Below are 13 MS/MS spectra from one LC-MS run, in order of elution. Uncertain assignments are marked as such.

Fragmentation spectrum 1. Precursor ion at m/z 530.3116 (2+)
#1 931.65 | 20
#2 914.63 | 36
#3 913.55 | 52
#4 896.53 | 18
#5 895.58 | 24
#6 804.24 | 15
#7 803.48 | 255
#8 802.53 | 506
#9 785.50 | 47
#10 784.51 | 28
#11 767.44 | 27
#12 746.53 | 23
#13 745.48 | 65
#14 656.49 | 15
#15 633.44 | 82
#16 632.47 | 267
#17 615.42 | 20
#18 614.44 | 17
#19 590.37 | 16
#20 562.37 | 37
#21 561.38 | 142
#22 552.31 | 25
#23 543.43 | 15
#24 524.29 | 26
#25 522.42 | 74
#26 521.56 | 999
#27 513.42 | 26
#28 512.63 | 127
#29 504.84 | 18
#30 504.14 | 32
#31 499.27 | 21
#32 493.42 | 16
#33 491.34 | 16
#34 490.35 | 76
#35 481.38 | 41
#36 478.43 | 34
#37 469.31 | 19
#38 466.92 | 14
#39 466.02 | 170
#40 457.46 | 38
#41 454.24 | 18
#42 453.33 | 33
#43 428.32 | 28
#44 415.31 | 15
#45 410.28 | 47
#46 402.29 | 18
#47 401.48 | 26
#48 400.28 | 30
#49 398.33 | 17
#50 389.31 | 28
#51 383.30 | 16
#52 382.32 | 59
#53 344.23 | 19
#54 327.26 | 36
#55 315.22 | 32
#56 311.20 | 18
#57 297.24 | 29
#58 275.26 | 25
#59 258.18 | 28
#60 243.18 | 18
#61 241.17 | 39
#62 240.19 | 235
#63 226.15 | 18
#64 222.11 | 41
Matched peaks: 275.26 y2; 389.31 y3; 490.35 y4; 561.38 y5; 632.47 y6; 745.48 y7; 802.53 y8; 466.02 y9^2; 258.18 b2; 315.22 b3; 428.32 b4; 499.27 b5; 784.51 y8-H2O; 240.19 b2-H2O; 297.24 b3-H2O; 410.28 b4-H2O; 481.38 b5-H2O; 552.31 b6-H2O; 767.44 b8-H2O; 895.58 b9-H2O; 400.28 a4; 521.56 prec-H2O^2; 491.34 y4 iso1; 562.37 y5 iso1; 633.44 y6 iso1; 746.53 y7 iso1; 803.48 y8 iso1
Top candidate: EKGLAATNKK
Assignment confidence: very strong
Theoretical neutral mass: 1058.6084 Da
Precursor mass error: +0.2 ppm
Precursor neutral mass: 1058.609 Da

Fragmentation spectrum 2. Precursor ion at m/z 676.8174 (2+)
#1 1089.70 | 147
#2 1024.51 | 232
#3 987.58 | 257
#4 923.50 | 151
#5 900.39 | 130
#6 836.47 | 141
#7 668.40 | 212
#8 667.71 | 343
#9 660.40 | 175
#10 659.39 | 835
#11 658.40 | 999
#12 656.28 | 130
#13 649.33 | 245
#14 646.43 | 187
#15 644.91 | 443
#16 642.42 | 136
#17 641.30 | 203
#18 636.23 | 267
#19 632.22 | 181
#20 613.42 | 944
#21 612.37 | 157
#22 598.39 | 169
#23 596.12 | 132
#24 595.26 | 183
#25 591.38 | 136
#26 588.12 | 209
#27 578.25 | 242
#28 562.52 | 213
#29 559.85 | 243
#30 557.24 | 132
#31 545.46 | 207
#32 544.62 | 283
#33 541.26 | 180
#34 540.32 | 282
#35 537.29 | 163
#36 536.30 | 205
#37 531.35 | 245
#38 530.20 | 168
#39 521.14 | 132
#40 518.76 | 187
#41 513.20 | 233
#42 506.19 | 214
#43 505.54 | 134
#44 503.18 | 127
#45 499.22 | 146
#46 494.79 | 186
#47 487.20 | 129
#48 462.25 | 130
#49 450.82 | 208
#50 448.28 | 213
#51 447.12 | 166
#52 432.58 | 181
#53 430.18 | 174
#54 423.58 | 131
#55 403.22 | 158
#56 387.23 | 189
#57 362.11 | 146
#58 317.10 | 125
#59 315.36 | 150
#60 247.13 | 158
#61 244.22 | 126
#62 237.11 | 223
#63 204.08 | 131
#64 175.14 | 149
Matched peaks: 204.08 y2; 403.22 y4; 540.32 y5; 900.39 y8; 450.82 y8^2; 987.58 y9; 247.13 b2-H2O; 237.11 a2; 667.71 prec-H2O^2
Top candidate: YTTSNM[+15.9949]VHQAGK
Assignment confidence: very strong
Theoretical neutral mass: 1351.6190 Da
Precursor mass error: +0.9 ppm
Precursor neutral mass: 1351.620 Da

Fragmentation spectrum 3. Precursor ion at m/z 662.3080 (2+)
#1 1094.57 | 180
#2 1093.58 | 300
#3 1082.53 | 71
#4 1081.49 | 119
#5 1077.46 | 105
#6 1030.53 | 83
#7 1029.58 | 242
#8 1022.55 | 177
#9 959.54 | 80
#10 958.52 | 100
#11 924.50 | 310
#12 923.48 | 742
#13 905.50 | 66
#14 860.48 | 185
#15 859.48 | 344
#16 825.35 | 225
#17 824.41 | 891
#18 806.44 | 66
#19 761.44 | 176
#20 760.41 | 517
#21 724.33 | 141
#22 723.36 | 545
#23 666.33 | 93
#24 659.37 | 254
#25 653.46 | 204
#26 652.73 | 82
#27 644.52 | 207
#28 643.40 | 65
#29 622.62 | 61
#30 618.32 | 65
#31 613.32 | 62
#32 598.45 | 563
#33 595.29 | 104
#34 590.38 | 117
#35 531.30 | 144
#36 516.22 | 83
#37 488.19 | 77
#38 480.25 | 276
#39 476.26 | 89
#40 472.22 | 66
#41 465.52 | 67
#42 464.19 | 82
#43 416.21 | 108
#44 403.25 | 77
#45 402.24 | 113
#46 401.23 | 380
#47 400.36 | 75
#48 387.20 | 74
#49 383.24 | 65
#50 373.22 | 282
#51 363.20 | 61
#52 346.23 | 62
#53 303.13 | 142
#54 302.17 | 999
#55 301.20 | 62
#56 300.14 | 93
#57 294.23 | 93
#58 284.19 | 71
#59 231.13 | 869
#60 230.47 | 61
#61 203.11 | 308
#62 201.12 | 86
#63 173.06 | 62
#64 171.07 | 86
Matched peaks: 294.23 y2; 480.25 y4; 595.29 y5; 666.33 y6; 723.36 y7; 824.41 y8; 923.48 y9; 1022.55 y10; 1093.58 y11; 231.13 b2; 302.17 b3; 401.23 b4; 1030.53 b11; 806.44 y8-H2O; 905.50 y9-H2O; 284.19 b3-H2O; 383.24 b4-H2O; 203.11 a2; 373.22 a4; 472.22 a5; 653.46 prec-H2O^2; 402.24 b4 iso1; 724.33 y7 iso1; 825.35 y8 iso1; 924.50 y9 iso1; 1094.57 y11 iso1
Top candidate: TEAVVTGADGEM[+15.9949]K
Assignment confidence: very strong
Theoretical neutral mass: 1322.6024 Da
Precursor mass error: -0.7 ppm
Precursor neutral mass: 1322.601 Da

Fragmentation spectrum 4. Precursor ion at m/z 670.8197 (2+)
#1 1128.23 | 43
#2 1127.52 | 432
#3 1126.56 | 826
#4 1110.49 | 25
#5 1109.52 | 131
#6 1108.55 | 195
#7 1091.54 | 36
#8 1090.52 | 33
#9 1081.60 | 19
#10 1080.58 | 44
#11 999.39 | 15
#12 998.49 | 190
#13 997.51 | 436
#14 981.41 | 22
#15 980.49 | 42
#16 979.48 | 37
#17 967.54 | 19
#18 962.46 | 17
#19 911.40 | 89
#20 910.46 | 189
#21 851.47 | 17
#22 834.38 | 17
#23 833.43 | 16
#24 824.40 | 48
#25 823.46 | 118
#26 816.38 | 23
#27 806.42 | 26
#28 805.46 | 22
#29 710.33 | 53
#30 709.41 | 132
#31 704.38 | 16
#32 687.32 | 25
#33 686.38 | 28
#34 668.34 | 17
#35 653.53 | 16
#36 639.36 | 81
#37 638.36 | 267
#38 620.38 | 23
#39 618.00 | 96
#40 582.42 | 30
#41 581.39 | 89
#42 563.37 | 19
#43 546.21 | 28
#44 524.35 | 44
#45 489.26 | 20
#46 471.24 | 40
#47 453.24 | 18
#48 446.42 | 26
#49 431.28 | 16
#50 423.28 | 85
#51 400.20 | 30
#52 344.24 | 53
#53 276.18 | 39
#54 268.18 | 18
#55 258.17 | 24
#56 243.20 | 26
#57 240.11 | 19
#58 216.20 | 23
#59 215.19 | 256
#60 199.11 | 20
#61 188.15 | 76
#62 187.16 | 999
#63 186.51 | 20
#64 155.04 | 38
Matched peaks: 276.18 y2; 423.28 y3; 524.35 y4; 581.39 y5; 638.36 y6; 709.41 y7; 823.46 y8; 910.46 y9; 997.51 y10; 1126.56 y11; 215.19 b2; 344.24 b3; 431.28 b4; 258.17 y2-H2O; 805.46 y8-H2O; 806.42 y8-NH3; 979.48 y10-H2O; 980.49 y10-NH3; 1108.55 y11-H2O; 686.38 b7-NH3; 187.16 a2; 582.42 y5 iso1; 639.36 y6 iso1; 710.33 y7 iso1; 824.40 y8 iso1; 911.40 y9 iso1; 981.41 y10-NH3 iso1; 998.49 y10 iso1; 1127.52 y11 iso1
Top candidate: TIESSNAGGTFEK
Assignment confidence: very strong
Theoretical neutral mass: 1339.6256 Da
Precursor mass error: -0.5 ppm
Precursor neutral mass: 1339.625 Da

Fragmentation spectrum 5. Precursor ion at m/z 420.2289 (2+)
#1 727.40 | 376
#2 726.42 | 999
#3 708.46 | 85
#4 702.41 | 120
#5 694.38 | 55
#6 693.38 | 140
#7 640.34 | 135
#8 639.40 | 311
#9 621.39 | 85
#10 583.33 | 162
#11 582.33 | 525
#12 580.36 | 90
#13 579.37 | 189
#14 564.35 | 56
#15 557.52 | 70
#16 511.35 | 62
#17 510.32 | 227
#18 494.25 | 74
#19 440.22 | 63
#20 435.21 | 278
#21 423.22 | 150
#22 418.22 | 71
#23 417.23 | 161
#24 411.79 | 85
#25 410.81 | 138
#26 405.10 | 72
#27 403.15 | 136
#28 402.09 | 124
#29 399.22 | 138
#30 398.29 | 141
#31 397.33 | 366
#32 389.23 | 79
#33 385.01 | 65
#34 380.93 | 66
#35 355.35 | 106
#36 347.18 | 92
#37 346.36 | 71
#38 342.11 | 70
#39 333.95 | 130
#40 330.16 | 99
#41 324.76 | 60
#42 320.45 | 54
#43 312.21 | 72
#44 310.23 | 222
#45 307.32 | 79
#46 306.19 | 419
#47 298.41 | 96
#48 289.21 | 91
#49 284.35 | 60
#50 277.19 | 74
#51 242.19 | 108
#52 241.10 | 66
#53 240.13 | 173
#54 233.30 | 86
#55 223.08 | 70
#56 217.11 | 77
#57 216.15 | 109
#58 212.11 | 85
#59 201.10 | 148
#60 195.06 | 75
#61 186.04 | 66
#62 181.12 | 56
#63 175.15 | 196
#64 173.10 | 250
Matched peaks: 310.23 y2; 397.33 y3; 510.32 y4; 639.40 y5; 726.42 y6; 201.10 b2; 330.16 b3; 693.38 b6; 621.39 y5-H2O; 312.21 b3-H2O; 173.10 a2; 511.35 y4 iso1; 640.34 y5 iso1; 694.38 b6 iso1; 727.40 y6 iso1
Top candidate: LSELSYK
Assignment confidence: very strong
Theoretical neutral mass: 838.4436 Da
Precursor mass error: -0.5 ppm
Precursor neutral mass: 838.443 Da

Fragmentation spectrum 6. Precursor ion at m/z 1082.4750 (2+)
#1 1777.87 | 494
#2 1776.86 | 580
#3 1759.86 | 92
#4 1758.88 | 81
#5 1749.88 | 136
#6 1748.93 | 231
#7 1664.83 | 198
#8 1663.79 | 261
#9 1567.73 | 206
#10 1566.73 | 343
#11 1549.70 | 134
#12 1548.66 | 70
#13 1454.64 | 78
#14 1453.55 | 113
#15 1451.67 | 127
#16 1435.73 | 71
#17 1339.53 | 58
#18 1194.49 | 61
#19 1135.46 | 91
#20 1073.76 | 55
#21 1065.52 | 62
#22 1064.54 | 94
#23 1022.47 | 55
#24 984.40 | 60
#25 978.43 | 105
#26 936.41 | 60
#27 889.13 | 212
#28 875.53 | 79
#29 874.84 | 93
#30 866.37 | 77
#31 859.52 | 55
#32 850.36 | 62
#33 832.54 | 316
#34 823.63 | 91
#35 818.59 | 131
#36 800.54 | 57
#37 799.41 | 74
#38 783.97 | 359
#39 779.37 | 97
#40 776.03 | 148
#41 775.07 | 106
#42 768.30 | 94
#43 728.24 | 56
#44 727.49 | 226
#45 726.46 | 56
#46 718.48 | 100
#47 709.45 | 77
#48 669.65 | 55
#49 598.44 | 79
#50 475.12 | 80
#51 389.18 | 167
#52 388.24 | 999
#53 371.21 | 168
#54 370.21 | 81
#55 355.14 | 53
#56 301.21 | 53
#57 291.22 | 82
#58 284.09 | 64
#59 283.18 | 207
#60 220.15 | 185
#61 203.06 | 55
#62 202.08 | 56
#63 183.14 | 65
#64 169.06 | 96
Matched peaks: 220.15 y2; 291.22 y3; 388.24 y4; 598.44 y6; 799.41 b7; 1135.46 b11; 1451.67 b14; 726.46 b14^2; 1566.73 b15; 783.97 b15^2; 1663.79 b16; 832.54 b16^2; 1776.86 b17; 889.13 b17^2; 202.08 y2-H2O; 370.21 y4-H2O; 371.21 y4-NH3; 1548.66 b15-H2O; 1549.70 b15-NH3; 775.07 b15-H2O^2; 1758.88 b17-H2O; 183.14 a2; 1073.76 prec-H2O^2; 389.18 y4 iso1; 1567.73 b15 iso1; 1664.83 b16 iso1; 1759.86 b17-H2O iso1; 1777.87 b17 iso1
Top candidate: IPQEDTDGAAHSNDDPIPANS
Assignment confidence: strong
Theoretical neutral mass: 2162.9352 Da
Precursor mass error: +0.1 ppm
Precursor neutral mass: 2162.935 Da

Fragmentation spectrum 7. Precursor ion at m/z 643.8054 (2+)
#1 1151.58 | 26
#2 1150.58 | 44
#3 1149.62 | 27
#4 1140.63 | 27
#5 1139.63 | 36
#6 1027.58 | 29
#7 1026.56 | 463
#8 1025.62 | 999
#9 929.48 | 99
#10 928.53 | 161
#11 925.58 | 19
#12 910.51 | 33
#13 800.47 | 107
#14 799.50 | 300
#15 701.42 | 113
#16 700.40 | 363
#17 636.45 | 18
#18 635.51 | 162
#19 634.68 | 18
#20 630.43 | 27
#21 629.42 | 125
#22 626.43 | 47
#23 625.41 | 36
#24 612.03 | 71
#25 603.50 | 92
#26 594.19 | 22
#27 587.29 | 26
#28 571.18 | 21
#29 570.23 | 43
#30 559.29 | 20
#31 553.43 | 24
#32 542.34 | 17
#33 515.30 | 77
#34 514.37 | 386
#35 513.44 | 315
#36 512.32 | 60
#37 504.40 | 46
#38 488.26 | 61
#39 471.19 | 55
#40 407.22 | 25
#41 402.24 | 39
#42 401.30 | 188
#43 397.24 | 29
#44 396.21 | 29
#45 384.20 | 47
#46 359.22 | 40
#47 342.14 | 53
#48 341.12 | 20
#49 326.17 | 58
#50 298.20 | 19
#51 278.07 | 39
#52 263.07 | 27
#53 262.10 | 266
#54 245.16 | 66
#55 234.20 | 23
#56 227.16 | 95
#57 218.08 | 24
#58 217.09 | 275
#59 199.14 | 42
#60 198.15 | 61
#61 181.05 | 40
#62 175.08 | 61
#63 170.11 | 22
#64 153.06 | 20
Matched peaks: 175.08 y1; 401.30 y3; 514.37 y4; 629.42 y5; 700.40 y6; 799.50 y7; 928.53 y8; 1025.62 y9; 513.44 y9^2; 1139.63 y10; 262.10 b2; 359.22 b3; 488.26 b4; 587.29 b5; 384.20 y3-NH3; 910.51 y8-H2O; 245.16 b2-NH3; 341.12 b3-H2O; 342.14 b3-NH3; 471.19 b4-NH3; 234.20 a2; 559.29 a5; 402.24 y3 iso1; 515.30 y4 iso1; 701.42 y6 iso1; 800.47 y7 iso1; 929.48 y8 iso1; 1026.56 y9 iso1; 1140.63 y10 iso1
Top candidate: M[+15.9949]NPEVADIPER
Assignment confidence: very strong
Theoretical neutral mass: 1285.5973 Da
Precursor mass error: -0.8 ppm
Precursor neutral mass: 1285.596 Da

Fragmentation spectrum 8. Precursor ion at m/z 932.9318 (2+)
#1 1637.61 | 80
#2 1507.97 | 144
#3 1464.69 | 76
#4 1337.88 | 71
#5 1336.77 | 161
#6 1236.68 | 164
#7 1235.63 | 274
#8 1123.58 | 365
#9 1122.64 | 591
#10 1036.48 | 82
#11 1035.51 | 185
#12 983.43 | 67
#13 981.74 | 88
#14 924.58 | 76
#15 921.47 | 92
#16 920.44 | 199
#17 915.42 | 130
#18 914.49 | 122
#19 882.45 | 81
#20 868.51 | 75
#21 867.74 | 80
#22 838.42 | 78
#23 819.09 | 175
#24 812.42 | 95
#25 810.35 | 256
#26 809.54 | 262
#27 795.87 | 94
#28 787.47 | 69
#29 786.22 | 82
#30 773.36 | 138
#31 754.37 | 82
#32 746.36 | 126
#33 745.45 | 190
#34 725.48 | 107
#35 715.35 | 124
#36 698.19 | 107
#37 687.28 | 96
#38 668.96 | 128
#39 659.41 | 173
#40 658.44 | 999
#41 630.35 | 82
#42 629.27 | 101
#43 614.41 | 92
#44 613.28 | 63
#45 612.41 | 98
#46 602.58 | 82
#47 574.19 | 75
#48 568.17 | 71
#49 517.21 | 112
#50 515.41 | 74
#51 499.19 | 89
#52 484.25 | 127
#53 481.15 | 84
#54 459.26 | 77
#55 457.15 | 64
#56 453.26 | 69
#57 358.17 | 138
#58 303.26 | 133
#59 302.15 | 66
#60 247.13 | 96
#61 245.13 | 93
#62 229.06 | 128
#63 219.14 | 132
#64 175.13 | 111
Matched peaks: 175.13 y1; 303.26 y2; 658.44 y5; 773.36 y6; 920.44 y7; 1035.51 y8; 1122.64 y9; 1235.63 y10; 1336.77 y11; 668.96 y11^2; 1507.97 y13; 754.37 y13^2; 819.09 y14^2; 229.06 b2; 358.17 b3; 612.41 b6-H2O; 725.48 b7-H2O; 812.42 b8-H2O; 715.35 a7; 659.41 y5 iso1; 921.47 y7 iso1; 1036.48 y8 iso1; 1123.58 y9 iso1; 1236.68 y10 iso1; 1337.88 y11 iso1
Top candidate: IDEGNTLSDFDPEEKR
Assignment confidence: very strong
Theoretical neutral mass: 1863.8487 Da
Precursor mass error: +0.2 ppm
Precursor neutral mass: 1863.849 Da

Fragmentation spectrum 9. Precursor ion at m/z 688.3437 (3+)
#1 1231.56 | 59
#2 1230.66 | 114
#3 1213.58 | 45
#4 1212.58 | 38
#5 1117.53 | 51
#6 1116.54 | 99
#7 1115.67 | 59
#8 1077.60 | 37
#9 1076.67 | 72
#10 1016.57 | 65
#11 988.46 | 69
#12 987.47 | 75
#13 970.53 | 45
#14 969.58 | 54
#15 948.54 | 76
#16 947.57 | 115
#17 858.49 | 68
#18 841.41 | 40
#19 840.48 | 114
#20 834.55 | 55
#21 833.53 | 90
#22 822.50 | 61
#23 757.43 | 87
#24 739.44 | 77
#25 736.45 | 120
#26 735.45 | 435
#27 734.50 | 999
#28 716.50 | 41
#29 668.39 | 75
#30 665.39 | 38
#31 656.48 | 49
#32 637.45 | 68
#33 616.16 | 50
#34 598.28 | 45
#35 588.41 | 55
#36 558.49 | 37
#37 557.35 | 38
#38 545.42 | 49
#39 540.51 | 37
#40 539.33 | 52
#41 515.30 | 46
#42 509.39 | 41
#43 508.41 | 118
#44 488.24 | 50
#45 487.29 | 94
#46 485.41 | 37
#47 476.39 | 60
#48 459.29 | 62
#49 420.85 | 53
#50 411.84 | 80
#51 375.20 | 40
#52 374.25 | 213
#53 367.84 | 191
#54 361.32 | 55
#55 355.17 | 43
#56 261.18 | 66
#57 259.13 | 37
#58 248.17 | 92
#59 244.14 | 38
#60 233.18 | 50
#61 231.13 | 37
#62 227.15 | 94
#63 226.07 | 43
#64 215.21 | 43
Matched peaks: 248.17 y2; 361.32 y3; 508.41 y4; 637.45 y5; 734.50 y6; 367.84 y6^2; 833.53 y7; 947.57 y8; 1076.67 y9; 557.35 b5; 757.43 b7; 858.49 b8; 987.47 b9; 1116.54 b10; 1230.66 b11; 665.39 b12^2; 716.50 y6-H2O; 668.39 b6-H2O; 739.44 b7-H2O; 840.48 b8-H2O; 1212.58 b11-H2O; 1213.58 b11-NH3; 215.21 a2; 509.39 y4 iso1; 735.45 y6 iso1; 834.55 y7 iso1; 948.54 y8 iso1; 1077.60 y9 iso1; 1117.53 b10 iso1; 1231.56 b11 iso1
Top candidate: ELKADEATEENVPEFITK
Assignment confidence: very strong
Theoretical neutral mass: 2062.0106 Da
Precursor mass error: -0.7 ppm
Precursor neutral mass: 2062.009 Da

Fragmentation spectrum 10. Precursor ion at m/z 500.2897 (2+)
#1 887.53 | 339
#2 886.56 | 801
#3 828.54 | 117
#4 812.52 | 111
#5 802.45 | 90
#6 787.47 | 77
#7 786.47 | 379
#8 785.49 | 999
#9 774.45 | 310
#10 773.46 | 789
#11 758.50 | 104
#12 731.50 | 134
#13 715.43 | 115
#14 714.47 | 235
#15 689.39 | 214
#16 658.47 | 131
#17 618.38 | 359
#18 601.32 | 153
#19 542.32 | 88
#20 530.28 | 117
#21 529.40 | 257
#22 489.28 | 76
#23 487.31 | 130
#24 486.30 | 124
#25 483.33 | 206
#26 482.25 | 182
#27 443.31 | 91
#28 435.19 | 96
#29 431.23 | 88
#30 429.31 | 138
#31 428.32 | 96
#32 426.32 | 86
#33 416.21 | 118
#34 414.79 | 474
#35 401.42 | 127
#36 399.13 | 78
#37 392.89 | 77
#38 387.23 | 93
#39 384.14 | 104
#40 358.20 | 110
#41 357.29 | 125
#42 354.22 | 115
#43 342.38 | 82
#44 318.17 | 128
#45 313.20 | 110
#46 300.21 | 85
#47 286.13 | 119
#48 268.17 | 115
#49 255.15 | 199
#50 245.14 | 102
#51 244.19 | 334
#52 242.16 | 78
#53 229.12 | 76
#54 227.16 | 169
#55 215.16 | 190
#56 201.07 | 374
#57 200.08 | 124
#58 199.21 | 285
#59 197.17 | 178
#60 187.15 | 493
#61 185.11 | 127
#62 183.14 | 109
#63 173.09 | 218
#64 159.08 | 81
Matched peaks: 244.19 y2; 357.29 y3; 486.30 y4; 601.32 y5; 714.47 y6; 785.49 y7; 886.56 y8; 215.16 b2; 286.13 b3; 399.13 b4; 227.16 y2-NH3; 197.17 b2-H2O; 268.17 b3-H2O; 187.15 a2; 715.43 y6 iso1; 786.47 y7 iso1; 887.53 y8 iso1
Top candidate: ITALDELPK
Assignment confidence: very strong
Theoretical neutral mass: 998.5648 Da
Precursor mass error: +0.0 ppm
Precursor neutral mass: 998.565 Da

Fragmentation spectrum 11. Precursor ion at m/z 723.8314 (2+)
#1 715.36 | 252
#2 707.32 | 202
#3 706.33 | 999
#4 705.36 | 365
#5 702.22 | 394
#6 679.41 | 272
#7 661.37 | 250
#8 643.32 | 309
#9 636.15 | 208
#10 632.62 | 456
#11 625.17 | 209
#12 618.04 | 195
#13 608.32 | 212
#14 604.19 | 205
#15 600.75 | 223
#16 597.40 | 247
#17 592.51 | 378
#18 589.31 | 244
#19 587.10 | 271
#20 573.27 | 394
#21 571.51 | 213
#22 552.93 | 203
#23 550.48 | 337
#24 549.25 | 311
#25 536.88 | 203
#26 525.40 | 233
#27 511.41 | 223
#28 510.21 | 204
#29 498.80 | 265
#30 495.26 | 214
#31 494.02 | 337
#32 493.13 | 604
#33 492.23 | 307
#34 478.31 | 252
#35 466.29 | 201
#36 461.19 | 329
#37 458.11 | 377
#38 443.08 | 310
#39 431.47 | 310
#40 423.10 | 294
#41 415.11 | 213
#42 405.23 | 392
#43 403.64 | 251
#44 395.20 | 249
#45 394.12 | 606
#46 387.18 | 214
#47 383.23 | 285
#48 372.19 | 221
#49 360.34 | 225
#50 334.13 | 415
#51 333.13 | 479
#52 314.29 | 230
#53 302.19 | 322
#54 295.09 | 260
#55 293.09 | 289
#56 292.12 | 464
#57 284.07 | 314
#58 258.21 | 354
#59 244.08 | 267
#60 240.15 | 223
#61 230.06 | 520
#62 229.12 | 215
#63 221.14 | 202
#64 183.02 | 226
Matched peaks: none made
Top candidate: unassigned
Precursor neutral mass: 1445.648 Da

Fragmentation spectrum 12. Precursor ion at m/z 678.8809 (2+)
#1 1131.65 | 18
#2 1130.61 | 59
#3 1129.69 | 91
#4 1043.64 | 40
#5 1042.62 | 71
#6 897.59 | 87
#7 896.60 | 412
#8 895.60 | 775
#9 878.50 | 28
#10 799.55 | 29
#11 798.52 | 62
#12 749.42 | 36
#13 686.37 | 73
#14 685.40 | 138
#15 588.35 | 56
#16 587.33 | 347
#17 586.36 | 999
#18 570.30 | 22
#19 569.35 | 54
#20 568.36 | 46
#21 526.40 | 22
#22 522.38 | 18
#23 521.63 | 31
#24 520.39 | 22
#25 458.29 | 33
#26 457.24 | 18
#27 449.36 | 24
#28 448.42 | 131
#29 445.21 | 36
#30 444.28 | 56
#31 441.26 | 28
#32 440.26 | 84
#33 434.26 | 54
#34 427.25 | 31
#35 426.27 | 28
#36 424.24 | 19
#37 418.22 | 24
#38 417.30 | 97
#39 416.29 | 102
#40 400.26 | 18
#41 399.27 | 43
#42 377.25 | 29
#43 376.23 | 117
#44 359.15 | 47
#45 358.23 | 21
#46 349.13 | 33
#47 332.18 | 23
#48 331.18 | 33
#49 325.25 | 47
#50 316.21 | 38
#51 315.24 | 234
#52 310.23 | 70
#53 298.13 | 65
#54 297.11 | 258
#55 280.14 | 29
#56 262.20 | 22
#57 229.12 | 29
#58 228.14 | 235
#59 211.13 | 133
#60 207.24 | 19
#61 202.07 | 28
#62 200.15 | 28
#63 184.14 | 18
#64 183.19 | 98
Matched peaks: 262.20 y2; 376.23 y3; 586.36 y5; 685.40 y6; 798.52 y7; 895.60 y8; 448.42 y8^2; 1042.62 y9; 1129.69 y10; 228.14 b2; 315.24 b3; 358.23 y3-H2O; 359.15 y3-NH3; 568.36 y5-H2O; 569.35 y5-NH3; 878.50 y8-NH3; 211.13 b2-NH3; 297.11 b3-H2O; 444.28 b4-H2O; 200.15 a2; 434.26 a4; 377.25 y3 iso1; 570.30 y5-NH3 iso1; 587.33 y5 iso1; 686.37 y6 iso1; 799.55 y7 iso1; 896.60 y8 iso1; 1043.64 y9 iso1; 1130.61 y10 iso1
Top candidate: LNSFPLVPINDK
Assignment confidence: very strong
Theoretical neutral mass: 1355.7449 Da
Precursor mass error: +1.7 ppm
Precursor neutral mass: 1355.747 Da

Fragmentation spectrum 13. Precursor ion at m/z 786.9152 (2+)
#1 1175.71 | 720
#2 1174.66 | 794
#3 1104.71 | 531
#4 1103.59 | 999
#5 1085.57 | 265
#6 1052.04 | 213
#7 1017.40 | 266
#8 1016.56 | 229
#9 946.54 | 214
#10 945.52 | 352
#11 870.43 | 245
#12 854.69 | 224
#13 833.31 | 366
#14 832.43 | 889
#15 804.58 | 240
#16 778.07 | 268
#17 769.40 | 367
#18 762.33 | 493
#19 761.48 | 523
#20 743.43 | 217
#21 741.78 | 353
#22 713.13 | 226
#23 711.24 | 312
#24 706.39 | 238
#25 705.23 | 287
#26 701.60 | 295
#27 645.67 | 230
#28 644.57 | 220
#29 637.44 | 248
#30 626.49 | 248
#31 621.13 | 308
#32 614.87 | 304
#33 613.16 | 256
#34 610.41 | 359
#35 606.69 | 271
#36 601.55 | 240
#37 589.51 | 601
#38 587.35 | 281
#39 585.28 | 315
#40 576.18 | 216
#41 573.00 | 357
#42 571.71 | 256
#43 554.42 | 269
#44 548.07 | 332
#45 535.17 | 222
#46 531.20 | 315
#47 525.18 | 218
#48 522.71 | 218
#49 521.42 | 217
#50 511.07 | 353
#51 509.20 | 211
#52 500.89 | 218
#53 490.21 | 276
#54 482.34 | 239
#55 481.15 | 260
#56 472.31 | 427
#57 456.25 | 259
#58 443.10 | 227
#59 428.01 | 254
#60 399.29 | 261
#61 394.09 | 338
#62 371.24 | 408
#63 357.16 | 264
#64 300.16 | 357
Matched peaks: 589.51 y5; 761.48 y7; 832.43 y8; 945.52 y9; 1016.56 y10; 1103.59 y11; 1174.66 y12; 637.44 y13^2; 300.16 b3; 399.29 b4; 743.43 y7-H2O; 1085.57 y11-H2O; 610.41 b7-H2O; 371.24 a4; 778.07 prec-H2O^2; 833.31 y8 iso1; 946.54 y9 iso1; 1104.71 y11 iso1; 1175.71 y12 iso1
Top candidate: ADIVASALAGDLETAR
Assignment confidence: very strong
Theoretical neutral mass: 1571.8155 Da
Precursor mass error: +0.2 ppm
Precursor neutral mass: 1571.816 Da

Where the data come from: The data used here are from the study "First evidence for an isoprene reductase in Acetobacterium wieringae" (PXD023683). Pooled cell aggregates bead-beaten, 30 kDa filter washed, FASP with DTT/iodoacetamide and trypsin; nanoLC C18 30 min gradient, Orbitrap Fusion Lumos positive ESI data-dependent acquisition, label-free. Conditions of this sample: organism: enrichment culture (Acetobacterium wieringae and Comamonas sp.); material: cells; medium: H2/bicarbonate minimal medium; treatment: isoprene; time: 10 days. The digesting enzyme was trypsin. The mass spectrometer used was Orbitrap Fusion Lumos, with HCD as the fragmentation method. Expect fragment mass errors of up to 0.5 m/z.